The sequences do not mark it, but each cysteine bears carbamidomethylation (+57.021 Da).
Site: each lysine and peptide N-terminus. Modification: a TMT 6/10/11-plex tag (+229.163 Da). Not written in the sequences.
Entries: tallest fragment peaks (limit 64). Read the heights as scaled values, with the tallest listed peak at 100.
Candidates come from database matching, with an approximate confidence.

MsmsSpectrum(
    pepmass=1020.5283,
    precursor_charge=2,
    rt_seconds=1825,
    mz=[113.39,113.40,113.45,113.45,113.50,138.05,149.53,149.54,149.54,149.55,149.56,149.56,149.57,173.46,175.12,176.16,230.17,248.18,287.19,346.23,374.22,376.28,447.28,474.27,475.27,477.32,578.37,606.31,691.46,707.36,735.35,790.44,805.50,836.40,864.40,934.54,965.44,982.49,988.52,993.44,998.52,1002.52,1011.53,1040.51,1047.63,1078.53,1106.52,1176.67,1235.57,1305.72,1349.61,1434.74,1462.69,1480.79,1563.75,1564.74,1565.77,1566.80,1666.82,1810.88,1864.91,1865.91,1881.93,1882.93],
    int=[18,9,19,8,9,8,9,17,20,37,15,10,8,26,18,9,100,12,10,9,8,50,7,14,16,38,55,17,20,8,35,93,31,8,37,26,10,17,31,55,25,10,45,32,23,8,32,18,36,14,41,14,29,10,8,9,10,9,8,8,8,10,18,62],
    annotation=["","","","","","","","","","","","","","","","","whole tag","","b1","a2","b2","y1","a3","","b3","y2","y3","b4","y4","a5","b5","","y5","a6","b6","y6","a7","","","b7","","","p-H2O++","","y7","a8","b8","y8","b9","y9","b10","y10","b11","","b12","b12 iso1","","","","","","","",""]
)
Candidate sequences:
* GSTMEEELENITTK (almost certain)
Modifications: only the fixed ones; Formula: C80[13C]8H148N18[15N]2O32S; Theoretical neutral mass: 2039.0498 Da; Error: -3.8 ppm; Intensity explained: 57%; Bond coverage: 13 of 13; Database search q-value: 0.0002; Protein match: Cytosolic phospholipase A2 (PLA2G4A, P47712); Order taken from the database: none

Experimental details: The sample is from Homo sapiens. Experimental condition: material: sperm from semen; clinical group: normal. Protease used: trypsin. Spectra from Orbitrap Fusion, fragmentation method HCD.